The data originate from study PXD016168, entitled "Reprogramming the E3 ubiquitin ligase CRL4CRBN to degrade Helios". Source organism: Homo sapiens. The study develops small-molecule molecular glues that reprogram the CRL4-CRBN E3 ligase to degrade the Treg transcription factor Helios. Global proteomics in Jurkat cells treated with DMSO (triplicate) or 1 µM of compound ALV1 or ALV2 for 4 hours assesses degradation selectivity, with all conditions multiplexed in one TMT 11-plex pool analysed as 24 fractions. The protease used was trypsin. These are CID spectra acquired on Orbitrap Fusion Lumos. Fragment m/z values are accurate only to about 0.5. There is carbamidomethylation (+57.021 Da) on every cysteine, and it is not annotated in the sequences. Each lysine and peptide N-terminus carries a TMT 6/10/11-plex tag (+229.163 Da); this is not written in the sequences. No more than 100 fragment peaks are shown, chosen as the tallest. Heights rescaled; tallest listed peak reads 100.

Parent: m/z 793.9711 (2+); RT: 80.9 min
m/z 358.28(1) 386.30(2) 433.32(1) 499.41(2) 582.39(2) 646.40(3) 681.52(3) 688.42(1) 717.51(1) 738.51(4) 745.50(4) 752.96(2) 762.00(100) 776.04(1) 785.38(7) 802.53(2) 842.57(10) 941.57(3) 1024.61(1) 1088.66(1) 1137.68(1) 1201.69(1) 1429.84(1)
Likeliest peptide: GVLM(ox)VGPPGTGK [99%]
Elemental formula: C65[13C]8H125N15[15N]2O19S
Share of listed intensity explained: 19%
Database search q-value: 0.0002
Peak labels: y2 = 433.32, y5 = 688.42, y7 = 842.57, y8 = 941.57, b2 = 386.30, b3 = 499.41, b4 = 646.40, b5 = 745.50, b6 = 802.53